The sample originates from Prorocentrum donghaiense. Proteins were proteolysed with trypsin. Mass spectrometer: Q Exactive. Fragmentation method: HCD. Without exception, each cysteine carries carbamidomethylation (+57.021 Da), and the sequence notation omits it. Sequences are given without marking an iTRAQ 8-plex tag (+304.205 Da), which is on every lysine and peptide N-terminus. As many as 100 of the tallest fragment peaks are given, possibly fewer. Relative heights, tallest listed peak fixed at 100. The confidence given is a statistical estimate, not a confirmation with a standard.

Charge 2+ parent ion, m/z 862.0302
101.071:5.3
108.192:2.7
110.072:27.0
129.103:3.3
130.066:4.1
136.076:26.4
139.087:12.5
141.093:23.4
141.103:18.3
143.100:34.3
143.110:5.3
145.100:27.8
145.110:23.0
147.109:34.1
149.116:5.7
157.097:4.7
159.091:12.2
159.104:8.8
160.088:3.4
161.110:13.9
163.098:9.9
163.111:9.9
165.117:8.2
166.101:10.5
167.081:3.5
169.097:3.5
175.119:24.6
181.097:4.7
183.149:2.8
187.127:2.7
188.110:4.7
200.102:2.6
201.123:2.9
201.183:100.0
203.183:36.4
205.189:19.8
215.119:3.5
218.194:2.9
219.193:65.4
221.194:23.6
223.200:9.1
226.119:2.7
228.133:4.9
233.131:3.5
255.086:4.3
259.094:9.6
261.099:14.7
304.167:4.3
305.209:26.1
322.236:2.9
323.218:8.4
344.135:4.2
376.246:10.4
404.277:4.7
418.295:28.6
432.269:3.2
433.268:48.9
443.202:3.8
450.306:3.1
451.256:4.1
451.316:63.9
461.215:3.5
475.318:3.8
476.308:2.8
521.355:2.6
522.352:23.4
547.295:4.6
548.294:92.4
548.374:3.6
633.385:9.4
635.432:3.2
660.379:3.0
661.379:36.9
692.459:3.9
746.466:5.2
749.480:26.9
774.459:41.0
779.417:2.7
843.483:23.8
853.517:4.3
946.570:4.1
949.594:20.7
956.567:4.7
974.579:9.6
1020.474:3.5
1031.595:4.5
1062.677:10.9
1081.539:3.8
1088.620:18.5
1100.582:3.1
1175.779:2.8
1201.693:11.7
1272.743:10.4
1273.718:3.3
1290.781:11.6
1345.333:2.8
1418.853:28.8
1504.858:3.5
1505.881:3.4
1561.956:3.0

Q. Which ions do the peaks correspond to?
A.
* 451.316 = y1
* 522.352 = y2
* 635.432 = y3
* 692.459 = y4
* 749.480 = y5
* 949.594 = y7
* 1062.677 = y8
* 1290.781 = y10
* 433.268 = b1
* 548.294 = b2
* 661.379 = b3
* 774.459 = b4
* 974.579 = b6
* 1031.595 = b7
* 1088.620 = b8
* 1201.693 = b9
* 1272.743 = b10
* 843.483 = b5-H2O
* 956.567 = b6-H2O
* 633.385 = a3
* 746.466 = a4
* 853.517 = parent-NH3++
* 228.133 = int. LGG
* 101.071 = imm(Q)
* 305.209 = intact tag

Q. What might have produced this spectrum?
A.
- QDLLSLGGLAK - 0.99

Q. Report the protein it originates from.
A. phenylalanine--tRNA ligase (PCOR1329_LOCUS10351, A0ABN9QH69, Prorocentrum cordatum), residues 421 to 431; number of other genes with the same peptide: 1.

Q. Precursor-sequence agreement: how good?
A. By calculation the m/z is 862.0323, which means an error of -2.5 ppm.